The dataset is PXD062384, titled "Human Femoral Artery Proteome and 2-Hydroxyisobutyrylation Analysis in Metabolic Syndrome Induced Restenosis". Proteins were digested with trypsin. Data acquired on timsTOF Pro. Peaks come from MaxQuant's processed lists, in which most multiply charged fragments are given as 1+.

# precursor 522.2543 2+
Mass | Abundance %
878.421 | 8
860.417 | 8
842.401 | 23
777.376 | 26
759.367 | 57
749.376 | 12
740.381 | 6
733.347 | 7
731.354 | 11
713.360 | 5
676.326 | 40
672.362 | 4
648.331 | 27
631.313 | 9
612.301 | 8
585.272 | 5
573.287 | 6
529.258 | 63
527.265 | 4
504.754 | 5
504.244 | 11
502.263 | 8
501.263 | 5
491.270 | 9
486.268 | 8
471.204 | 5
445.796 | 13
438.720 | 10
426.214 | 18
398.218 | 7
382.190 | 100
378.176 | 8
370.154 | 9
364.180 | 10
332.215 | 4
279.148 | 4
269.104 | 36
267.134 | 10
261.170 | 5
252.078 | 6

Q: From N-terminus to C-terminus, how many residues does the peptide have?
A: The peptide has 8 residues.

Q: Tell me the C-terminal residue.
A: Phenylalanine [F].

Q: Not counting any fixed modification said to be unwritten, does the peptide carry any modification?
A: No, nothing to report.

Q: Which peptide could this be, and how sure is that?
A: MHIFFTTF [99%]

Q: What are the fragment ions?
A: y(2)+ at 267.134 | b(2)+ at 269.104 | b(3)+ at 382.190 | b(4)+ at 529.258 | b(5)+ at 676.326 | b(6)+ at 777.376 | b(7)+ at 878.421 | b(3)-H2O+ at 364.180 | b(6)-H2O+ at 759.367 | b(7)-H2O+ at 860.417 | a(4)+ at 501.263 | a(5)+ at 648.331 | a(6)+ at 749.376 | int(HIF) at 398.218

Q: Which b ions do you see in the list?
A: b2, b3, b4, b5, b6 and b7.

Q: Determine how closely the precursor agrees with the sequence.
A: Calc. m/z 522.2546, error -0.6 ppm.